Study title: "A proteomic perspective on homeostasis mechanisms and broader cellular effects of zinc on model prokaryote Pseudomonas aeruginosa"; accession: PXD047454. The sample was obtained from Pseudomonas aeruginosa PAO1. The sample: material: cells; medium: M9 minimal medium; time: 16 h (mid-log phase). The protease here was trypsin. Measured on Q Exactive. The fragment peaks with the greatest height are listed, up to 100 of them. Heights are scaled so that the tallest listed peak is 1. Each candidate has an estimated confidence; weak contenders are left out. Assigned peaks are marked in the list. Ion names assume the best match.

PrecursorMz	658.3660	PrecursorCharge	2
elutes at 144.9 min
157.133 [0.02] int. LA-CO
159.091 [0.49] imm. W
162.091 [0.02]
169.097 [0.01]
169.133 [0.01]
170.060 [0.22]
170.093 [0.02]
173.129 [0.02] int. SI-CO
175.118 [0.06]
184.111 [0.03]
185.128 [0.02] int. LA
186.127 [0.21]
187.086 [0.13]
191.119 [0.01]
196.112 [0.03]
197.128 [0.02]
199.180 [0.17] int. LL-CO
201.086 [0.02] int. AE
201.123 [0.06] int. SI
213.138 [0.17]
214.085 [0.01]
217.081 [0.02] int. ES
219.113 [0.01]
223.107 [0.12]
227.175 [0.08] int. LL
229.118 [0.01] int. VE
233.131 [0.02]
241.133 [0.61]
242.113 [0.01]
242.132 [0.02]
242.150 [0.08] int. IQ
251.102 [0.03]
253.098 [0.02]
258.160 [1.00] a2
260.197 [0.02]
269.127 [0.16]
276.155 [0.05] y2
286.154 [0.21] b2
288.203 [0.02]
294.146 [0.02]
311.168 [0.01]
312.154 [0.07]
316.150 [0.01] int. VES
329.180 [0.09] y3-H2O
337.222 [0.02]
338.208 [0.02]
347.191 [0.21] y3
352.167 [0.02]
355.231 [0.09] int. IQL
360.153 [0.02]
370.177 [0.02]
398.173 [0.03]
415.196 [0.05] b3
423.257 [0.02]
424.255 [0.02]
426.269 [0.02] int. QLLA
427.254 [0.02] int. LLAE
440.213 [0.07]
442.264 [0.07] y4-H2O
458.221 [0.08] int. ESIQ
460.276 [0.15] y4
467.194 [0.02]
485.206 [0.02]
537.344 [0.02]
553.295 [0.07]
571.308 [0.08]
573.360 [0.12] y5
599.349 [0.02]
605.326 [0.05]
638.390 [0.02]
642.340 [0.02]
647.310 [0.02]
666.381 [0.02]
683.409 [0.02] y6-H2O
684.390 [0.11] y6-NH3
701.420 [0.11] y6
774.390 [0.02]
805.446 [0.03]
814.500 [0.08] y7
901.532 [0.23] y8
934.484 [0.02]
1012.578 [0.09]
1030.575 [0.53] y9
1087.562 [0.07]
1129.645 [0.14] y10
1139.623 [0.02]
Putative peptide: WVESIQLLAEK, 99%
Modified residues: none; Calculated mass: 1314.7184 Da; Intensity explained: 60%; Organism: Pseudomonas aeruginosa; Observed mass: 1314.717 Da